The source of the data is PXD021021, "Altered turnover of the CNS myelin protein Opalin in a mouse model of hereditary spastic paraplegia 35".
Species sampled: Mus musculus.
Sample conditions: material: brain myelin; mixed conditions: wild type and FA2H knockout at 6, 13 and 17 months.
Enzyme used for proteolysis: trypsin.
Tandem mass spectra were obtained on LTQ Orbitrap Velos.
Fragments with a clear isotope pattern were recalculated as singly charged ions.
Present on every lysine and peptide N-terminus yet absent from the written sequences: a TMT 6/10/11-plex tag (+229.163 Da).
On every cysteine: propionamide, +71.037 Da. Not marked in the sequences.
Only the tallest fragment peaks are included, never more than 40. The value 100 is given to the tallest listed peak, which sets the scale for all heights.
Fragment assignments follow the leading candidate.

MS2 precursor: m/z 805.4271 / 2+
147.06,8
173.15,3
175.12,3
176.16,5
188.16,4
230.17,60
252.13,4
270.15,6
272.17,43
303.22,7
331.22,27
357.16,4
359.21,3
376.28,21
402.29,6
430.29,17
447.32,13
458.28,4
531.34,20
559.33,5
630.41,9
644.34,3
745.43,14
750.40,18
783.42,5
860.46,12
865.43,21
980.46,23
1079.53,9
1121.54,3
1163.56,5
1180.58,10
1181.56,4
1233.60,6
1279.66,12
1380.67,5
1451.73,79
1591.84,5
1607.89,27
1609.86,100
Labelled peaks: 376.28 -> y1; 447.32 -> y2; 750.40 -> y4; 865.43 -> y5; 980.46 -> y6; 1079.53 -> y7; 1180.58 -> y8; 331.22 -> b1; 430.29 -> b2; 531.34 -> b3; 630.41 -> b4; 745.43 -> b5; 860.46 -> b6; 559.33 -> y3-NH3; 303.22 -> a1; 402.29 -> a2; 1609.86 -> parent; 230.17 -> tag ion
Best match: TVTVN[Deamidated]DCEAK [0.99]
Modifications: deamidation on N5 | Calculated monoisotopic mass: 1608.8435 Da | Error: -2.4 ppm | Share of listed intensity explained: 62% | Backbone bonds with an ion: 8 of 9 | Protein's organism: Mus musculus | Neutral mass: 1608.840 Da